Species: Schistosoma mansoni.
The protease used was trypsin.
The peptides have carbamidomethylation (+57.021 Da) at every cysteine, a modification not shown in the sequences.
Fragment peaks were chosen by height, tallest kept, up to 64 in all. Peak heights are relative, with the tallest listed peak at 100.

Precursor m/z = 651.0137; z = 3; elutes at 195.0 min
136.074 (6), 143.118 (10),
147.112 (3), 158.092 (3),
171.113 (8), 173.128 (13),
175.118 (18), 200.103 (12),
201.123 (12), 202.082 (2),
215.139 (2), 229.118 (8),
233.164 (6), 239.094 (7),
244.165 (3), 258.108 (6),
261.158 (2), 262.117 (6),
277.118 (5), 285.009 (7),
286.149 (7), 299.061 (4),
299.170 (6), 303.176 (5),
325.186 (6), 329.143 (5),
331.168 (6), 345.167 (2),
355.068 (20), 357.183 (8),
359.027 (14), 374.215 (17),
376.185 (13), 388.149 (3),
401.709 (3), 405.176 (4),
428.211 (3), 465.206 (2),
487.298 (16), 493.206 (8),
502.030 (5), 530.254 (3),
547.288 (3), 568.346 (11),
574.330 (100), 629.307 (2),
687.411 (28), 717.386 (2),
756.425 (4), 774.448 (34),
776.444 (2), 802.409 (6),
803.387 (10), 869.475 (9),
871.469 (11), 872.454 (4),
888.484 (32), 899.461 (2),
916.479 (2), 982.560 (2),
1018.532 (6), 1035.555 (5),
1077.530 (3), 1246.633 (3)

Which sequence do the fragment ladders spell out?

The precursor ion at m/z 651.0137 carries charge 3+, so its neutral mass is 1950.019 Da.

y series, reading in from the C-terminus, initial value water plus a proton (19.018):
y1 175.118: +156.100 = R
y2 303.176: +128.058 = Q
y3 374.215: +71.039 = A
y4 487.298: +113.083 = L/I
y5 574.330: +87.032 = S
y6 687.411: +113.081 = L/I
y7 774.448: +87.037 = S
y8 888.484: +114.036 = N
y9 1035.555: +147.071 = F
Last y -> MH+ (whole peptide): 915.47 = a gap that this step does not resolve

The b series goes from the N-terminus, and its starting value is a proton (1.007):
b2 171.113: +170.106 = a mass that would fit A + V, or G + L/I
b3 299.170: +128.057 = Q
b4 428.211: +129.041 = E
b ion 803.387: +375.176 = a gap that this step does not resolve
b ion 916.479: +113.092 = L/I

From these steps alone: [gap 170.106]QE[gap 375.176]LFNSLSLAQR. Any L could be I.

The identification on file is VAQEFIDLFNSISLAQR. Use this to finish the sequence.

VA weighs 170.106, for the gap of 170.106.
FID weighs 375.179, for the gap of 375.176.
Whole peptide: calculated 1950.021 Da, measured 1950.019.

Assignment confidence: very strong, 99%
Assigned peaks: 574.330: y5 | 774.448: y7 | 888.484: y8 | 687.411: y6 | 175.118: y1 | 374.215: y3 | 487.298: y4 | 173.128: int. SI-CO | 376.185: int. FID | 201.123: int. SI | 200.103: int. AQ | 871.469: y8-NH3 | 143.118: a2 | 803.387: b7 | 357.183: y3-NH3 | 229.118: int. ID | 171.113: b2 | 286.149: y2-NH3 | 299.170: b3 | 258.108: int. QE | 1018.532: y9-NH3 | 233.164: int. FI-CO | 262.117: int. FN | 1035.555: y9 | 277.118: int. EF | 329.143: int. AQE | 303.176: y2 | 405.176: int. QEF | 756.425: y7-H2O | 428.211: b4 | 158.092: y1-NH3 | 202.082: int. NS | 899.461: b8-NH3 | 916.479: b8 | 261.158: int. FI